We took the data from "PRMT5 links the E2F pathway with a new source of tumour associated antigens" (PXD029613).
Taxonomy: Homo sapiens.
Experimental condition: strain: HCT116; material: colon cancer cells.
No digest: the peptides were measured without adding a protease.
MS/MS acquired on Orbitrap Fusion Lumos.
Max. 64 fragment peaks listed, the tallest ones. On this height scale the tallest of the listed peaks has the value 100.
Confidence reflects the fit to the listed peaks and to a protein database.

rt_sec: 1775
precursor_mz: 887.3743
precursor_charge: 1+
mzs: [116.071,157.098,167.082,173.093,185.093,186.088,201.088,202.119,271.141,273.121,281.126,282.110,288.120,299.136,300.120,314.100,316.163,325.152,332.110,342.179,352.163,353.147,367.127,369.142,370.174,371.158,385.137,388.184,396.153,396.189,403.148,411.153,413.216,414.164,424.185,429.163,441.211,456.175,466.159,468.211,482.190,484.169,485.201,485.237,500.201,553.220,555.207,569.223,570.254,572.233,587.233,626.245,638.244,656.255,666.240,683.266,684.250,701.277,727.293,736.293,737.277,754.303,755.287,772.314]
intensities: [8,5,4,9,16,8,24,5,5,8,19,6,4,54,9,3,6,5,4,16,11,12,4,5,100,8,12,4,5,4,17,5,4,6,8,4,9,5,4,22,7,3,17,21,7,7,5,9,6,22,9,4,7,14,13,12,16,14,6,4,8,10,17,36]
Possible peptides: {"AESDPSNAP": "99%"}
Mods: none; Calculated monoisotopic mass: 886.3668 Da; Mass error: +0.2 ppm; Intensity explained: 69%; Backbone bonds with an ion: 7 of 8; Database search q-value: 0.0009; Protein match: Engulfment and cell motility protein 2 (ELMO2, Q96JJ3); Protein positions: 326-334; Measured neutral mass: 886.367 Da; Order not fixed by the main ion series: A1-E2
Ions assigned: y4-H2O = 370.174 | internal PSN = 299.136 | b8 = 772.314 | b2 = 201.088 | y5-NH3 = 468.211 | y5 = 485.237 | internal PSN-H2O = 281.126 | b4 = 403.148 | b8-NH3 = 755.287 | b7-NH3 = 684.250 | internal PS = 185.093 | b7 = 701.277 | b4-H2O = 385.137 | b7-H2O = 683.266 | b8-H2O = 754.303 | internal SDP = 300.120 | a2 = 173.093 | b6 = 587.233 | b6-H2O = 569.223 | internal SNA = 273.121 | y4-NH3 = 371.158 | internal NA = 186.088 | y1 = 116.071 | b5 = 500.201 | b5-H2O = 482.190 | internal DPSN = 414.164 | internal SDP-H2O = 282.110 | internal PS-CO = 157.098 | internal PS-H2O = 167.082 | internal ESD = 332.110 | y4 = 388.184 | internal ESDP = 429.163 | b3 = 288.120 | internal ESD-H2O = 314.100